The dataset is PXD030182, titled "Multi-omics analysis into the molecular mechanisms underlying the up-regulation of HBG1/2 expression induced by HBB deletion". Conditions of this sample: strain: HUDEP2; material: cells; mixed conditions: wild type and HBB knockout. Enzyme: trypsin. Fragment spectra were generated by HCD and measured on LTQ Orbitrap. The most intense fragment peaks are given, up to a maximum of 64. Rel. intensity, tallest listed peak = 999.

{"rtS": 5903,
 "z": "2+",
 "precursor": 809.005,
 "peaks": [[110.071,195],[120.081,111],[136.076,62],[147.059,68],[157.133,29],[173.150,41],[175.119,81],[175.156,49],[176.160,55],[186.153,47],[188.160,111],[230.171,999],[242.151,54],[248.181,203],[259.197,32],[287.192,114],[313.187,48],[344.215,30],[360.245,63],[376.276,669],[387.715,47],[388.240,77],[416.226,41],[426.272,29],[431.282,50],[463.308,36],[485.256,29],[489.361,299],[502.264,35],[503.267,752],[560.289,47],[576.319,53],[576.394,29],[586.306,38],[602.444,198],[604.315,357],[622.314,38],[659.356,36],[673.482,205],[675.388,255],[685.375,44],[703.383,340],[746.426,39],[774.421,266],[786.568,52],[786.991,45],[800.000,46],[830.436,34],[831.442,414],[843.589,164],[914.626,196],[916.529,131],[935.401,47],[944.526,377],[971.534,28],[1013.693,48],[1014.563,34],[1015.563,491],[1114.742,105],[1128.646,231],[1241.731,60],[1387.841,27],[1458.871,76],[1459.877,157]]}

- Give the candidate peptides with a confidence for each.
  1. [+229.1629]-GTDTVAGLALIK[+229.1629] (secure)

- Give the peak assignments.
  230.171 = intact tag; 503.267 = b3; 376.276 = y1; 1015.563 = b9; 831.442 = b7; 944.526 = b8; 604.315 = b4; 703.383 = b5; 489.361 = y2; 774.421 = b6; 675.388 = a5; 1128.646 = b10; 673.482 = y4; 602.444 = y3; 914.626 = y7; 843.589 = y6; 916.529 = a8; 287.192 = b1; 1114.742 = y9; 388.240 = b2; 360.245 = a2; 1241.731 = b11; 242.151 = int AGL; 576.319 = a4; 786.568 = y5; 313.187 = int AGLA; 1013.693 = y8; 800.000 = precursor-H2O^2+; 685.375 = b5-H2O; 746.426 = a6; 586.306 = b4-H2O; 259.197 = a1; 485.256 = b3-H2O

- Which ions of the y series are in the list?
  y1, y2, y3, y4, y5, y6, y7, y8 and y9.

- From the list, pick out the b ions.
  b1, b2, b3, b4, b5, b6, b7, b8, b9, b10 and b11.

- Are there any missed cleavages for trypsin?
  None.

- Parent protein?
  Nicotinamide phosphoribosyltransferase (NAMPT, P43490), residues 217 to 228.